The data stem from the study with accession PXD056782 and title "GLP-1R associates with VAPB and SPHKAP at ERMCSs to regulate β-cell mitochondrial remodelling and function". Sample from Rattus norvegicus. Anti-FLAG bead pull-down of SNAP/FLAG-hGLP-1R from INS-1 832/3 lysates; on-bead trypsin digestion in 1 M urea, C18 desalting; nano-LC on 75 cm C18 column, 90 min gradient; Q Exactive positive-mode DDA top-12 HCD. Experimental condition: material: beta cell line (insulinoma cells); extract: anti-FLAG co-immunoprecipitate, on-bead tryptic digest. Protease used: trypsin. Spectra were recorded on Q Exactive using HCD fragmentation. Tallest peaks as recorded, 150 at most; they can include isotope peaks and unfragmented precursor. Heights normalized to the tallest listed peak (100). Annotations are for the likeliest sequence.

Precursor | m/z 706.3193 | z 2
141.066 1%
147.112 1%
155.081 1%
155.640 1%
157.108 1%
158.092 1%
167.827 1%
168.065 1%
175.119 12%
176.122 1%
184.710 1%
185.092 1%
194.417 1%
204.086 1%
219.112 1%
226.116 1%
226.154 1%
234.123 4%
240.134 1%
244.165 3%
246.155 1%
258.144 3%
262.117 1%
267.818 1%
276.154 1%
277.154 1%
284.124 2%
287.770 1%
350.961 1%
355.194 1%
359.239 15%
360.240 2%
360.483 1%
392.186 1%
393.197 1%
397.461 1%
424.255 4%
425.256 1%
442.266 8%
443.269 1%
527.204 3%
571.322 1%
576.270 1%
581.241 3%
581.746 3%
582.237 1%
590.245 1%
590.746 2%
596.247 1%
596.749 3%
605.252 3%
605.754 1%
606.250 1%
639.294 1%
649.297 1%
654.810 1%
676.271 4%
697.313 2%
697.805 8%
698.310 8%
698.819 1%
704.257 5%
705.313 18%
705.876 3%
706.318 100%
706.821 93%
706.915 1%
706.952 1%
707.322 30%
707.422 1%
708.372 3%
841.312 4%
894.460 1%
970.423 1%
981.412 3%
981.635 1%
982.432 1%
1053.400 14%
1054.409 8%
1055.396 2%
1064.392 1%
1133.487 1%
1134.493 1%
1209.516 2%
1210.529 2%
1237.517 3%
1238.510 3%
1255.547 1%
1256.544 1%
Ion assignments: 157.108 [y1-H2O], 158.092 [y1-NH3], 175.119 [y1], 176.122 [y1 isotope], 234.123 [a2], 246.155 [y2], 262.117 [b2], 277.154 [y5-H2O^2], 359.239 [y3], 360.240 [y3 isotope], 527.204 [b8^2], 571.322 [y5], 649.297 [y10^2], 676.271 [a5], 697.313 [precursor-H2O^2], 697.805 [precursor-NH3^2], 698.310 [precursor-NH3^2 isotope], 704.257 [b5], 706.318 [precursor^2], 706.821 [precursor^2 isotope], 707.322 [precursor^2 2nd isotope], 708.372 [y6], 841.312 [b6], 970.423 [y8-NH3], 1053.400 [b8], 1054.409 [b8 isotope], 1133.487 [y9-NH3], 1134.493 [y9-NH3 isotope], 1237.517 [b10], 1238.510 [b10 isotope]
Candidate: NFYQEHPDLAR with a sodium ion in place of a proton (+21.982 Da) (unlocalised) - probable
Protein's organism: Rattus norvegicus
Observed mass: 1410.624 Da